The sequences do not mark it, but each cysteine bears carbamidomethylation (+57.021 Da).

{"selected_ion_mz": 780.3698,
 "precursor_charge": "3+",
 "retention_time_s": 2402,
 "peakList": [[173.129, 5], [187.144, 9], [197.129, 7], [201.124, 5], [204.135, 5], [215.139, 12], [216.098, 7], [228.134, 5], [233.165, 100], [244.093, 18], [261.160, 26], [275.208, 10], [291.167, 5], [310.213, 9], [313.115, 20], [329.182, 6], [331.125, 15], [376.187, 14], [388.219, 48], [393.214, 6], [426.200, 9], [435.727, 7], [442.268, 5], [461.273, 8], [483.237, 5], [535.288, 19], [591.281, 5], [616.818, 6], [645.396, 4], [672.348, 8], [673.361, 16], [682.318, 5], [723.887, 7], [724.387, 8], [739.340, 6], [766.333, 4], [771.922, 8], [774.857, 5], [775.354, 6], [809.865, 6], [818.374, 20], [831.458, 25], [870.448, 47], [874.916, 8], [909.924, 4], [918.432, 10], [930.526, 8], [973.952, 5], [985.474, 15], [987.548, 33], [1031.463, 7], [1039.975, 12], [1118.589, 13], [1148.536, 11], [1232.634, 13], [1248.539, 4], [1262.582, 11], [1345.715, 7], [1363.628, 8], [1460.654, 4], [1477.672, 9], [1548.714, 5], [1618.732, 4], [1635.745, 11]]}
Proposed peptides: {"FIDQSISANTNYDPTHFPSGK": "99%"}
Modified residues: none | Molecular formula: C104H151N27O35 | Monoisotopic mass: 2338.0866 Da | Mass error: +0.4 ppm | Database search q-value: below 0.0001 | From protein: Ribonucleoside-diphosphate reductase (nrdA, A0A6L9JM42) | Species: Photorhabdus laumondii
Matched peaks:
y2 204.135
y3 291.167
y4 388.219
y5 535.288
y6 672.348
y8 870.448
y8++ 435.727
y9 985.474
y10 1148.536
y11 1262.582
y12 1363.628
y12++ 682.318
y13 1477.672
y13++ 739.340
y14 1548.714
y14++ 774.857
y15 1635.745
y15++ 818.374
y16++ 874.916
y17++ 918.432
y19++ 1039.975
b2 261.160
b3 376.187
b5 591.281
y13-NH3 1460.654
y15-NH3++ 809.865
y17-NH3++ 909.924
y18-NH3++ 973.952
y19-NH3++ 1031.463
a2 233.165
internal SI-CO 173.129
internal SI 201.124
internal QS 216.098
internal DQ 244.093
internal DQS-H2O 313.115
internal QSI 329.182
internal DQS 331.125
internal PTHF 483.237
y14++ 13C 775.354
Probable co-eluting peptide: ITLNMGVGEAIADKK (2+, m/z 780.43): b2 215.139, y2 275.208, b4 442.268, y4 461.273, y6 645.396, y8 831.458, y9 930.526, y10 987.548, y11 1118.589, y12 1232.634, y13 1345.715

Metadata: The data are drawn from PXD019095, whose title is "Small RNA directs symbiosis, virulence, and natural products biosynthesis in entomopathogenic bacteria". Organism of origin: Photorhabdus laumondii. The peptides come from proteins digested with trypsin. Acquisition instrument: Q Exactive.